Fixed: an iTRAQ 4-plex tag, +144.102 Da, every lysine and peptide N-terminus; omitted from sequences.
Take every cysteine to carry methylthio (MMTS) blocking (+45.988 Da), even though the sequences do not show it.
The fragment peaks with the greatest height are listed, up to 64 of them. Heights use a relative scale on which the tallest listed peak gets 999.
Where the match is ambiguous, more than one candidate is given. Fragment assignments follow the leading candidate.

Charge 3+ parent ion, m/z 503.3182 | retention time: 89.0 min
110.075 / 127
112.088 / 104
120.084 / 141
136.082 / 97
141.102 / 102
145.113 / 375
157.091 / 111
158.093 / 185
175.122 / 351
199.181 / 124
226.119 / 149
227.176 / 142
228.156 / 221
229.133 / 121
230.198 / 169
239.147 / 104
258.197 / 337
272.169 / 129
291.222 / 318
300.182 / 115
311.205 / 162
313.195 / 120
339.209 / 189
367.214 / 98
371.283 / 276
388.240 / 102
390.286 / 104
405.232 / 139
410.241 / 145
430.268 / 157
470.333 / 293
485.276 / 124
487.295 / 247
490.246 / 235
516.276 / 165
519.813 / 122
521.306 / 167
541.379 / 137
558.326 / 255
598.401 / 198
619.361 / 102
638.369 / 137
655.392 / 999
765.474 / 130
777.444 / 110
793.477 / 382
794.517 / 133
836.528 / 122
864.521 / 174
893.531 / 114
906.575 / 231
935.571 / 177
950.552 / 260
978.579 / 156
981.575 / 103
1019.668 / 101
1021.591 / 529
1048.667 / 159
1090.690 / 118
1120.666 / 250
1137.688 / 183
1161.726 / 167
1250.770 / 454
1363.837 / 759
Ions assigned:
y5: 487.295
y6 +A: 558.326
y7 +P: 655.392
y11++: 519.813
y12 +V: 1137.688
y13 +L: 1250.770
b1 +L: 258.197
b2 +L: 371.283
b4 +VA: 541.379
b5 +G: 598.401
y1-NH3: 158.093
y2-NH3: 229.133
y7-NH3: 638.369
y9-NH3: 893.531
y10-NH3: 950.552
y11-NH3: 1021.591
y12-NH3: 1120.666
a1: 230.198
internal PAG: 226.119
internal PAGLA: 410.241
Imm-R-NH3: 112.088
Best hit: LLVAGVRPAGLAAR
Reliability: 99%
Other contenders: nothing close
Calculated monoisotopic mass: 1506.9480 Da | Mass error: -10.1 ppm | Bonds covered: 8 of 13 | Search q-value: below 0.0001 | Protein match: aminomethyltransferase (gcvT, A0A2W1KRQ0)

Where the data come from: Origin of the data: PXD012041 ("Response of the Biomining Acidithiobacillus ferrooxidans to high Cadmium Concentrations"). Organism: Acidithiobacillus ferrooxidans ATCC 53993. Experimental condition: strain: ATCC 53993; material: cells; itraq mix: control (114), adapted to 100 mM CdSO4 (115), 60 min shock in 75 mM CdSO4 (116). Proteins were subjected to digestion with trypsin. Mass spectrometer used: TripleTOF 5600.